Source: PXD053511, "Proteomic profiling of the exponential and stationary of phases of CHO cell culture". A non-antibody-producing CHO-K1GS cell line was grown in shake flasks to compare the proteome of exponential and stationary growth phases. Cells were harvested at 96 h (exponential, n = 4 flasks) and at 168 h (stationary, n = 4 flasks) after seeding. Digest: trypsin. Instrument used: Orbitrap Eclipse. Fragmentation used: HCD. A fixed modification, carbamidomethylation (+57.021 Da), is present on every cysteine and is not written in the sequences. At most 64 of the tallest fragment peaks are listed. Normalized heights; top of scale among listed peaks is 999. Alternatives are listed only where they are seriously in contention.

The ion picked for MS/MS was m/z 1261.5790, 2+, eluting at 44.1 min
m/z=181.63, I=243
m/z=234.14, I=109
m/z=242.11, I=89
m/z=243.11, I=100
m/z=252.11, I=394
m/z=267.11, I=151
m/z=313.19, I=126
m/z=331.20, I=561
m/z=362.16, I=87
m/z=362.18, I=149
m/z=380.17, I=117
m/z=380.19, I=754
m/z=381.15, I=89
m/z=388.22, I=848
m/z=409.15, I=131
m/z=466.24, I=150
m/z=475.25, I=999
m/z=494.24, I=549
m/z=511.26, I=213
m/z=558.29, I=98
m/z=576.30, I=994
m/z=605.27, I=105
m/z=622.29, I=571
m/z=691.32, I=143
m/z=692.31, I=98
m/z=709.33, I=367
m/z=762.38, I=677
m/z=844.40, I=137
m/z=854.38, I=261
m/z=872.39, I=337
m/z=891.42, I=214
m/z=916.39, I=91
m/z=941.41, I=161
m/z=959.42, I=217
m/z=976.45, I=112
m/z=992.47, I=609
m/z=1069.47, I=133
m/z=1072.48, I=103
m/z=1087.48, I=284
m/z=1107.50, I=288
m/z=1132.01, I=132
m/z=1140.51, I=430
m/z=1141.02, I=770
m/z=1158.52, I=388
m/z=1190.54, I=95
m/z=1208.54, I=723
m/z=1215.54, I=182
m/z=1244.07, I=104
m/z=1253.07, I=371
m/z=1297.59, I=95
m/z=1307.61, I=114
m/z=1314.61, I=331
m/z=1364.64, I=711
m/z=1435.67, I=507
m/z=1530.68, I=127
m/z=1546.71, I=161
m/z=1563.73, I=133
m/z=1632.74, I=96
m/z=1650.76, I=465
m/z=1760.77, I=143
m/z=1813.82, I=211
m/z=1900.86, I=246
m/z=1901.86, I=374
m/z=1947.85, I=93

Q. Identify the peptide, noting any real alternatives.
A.
1. IEHNQSYSQAGVTDTEWTSGPSK | 99%

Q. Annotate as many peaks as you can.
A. 234.14 y2; 242.11 int(SGP); 243.11 int(NQ); 252.11 int(HN); 267.11 int(EH); 313.19 y3-H2O; 331.20 y3; 362.18 b3-H2O; 380.17 int(HNQ); 380.19 b3; 381.15 int(EHN); 388.22 y4; 466.24 a4; 475.25 y5; 494.24 b4; 558.29 y6-H2O; 576.30 y6; 605.27 b5-NH3; 622.29 b5; 691.32 b6-H2O; 692.31 b6-NH3; 709.33 b6; 762.38 y7; 844.40 a7; 854.38 b7-H2O; 872.39 b7; 891.42 y8; 941.41 b8-H2O; 959.42 b8; 992.47 y9; 1069.47 b9-H2O; 1087.48 b9; 1107.50 y10; 1132.01 y21-NH3 2+; 1140.51 y21 2+; 1141.02 y21 2+ isotope; 1158.52 b10; 1190.54 y11-H2O; 1208.54 y11; 1215.54 b11; 1253.07 p-NH3 2+; 1297.59 b12-NH3; 1307.61 y12; 1314.61 b12; 1364.64 y13; 1435.67 y14; 1530.68 b14; 1546.71 y15-NH3; 1563.73 y15; 1632.74 y16-H2O; 1650.76 y16; 1760.77 b16; 1813.82 y17; 1900.86 y18; 1901.86 y18 isotope